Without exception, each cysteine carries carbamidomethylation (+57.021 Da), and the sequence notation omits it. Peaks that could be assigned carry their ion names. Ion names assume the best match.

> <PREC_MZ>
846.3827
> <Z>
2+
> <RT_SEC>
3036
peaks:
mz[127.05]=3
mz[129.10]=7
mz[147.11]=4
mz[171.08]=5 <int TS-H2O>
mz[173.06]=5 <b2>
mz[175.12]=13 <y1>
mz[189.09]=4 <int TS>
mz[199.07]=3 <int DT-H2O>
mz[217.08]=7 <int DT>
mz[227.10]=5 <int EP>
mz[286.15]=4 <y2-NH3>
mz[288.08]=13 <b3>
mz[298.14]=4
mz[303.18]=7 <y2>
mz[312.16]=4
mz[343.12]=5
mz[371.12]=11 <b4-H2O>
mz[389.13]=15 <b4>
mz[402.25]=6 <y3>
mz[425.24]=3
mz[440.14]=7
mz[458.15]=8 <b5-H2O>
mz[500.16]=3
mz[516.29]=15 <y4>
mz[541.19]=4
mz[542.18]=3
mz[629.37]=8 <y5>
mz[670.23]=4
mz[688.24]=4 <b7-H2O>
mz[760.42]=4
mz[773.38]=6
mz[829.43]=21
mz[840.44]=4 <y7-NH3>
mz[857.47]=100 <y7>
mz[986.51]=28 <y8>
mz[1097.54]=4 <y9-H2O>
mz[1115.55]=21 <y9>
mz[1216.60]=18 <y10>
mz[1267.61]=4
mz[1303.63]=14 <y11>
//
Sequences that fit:
* N[Deamidated]GDTSTEEPMLNVQR	0.98
Modified residues: deamidation on N1
Elemental formula: C67H110N20O29S
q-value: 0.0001
Source protein: Small ribosomal subunit protein mS34 (MRPS34, P82930)
Residues: 181-195
Observed mass: 1690.751 Da
Order not fixed by the main ion series: N1-G2, P9-M10

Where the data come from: Species of origin: Homo sapiens. Sample conditions: strain: VCaP; material: prostate cancer cell line. Proteolytic enzyme: trypsin. The peptide ions were fragmented by HCD; the mass spectrometer was Q Exactive Plus.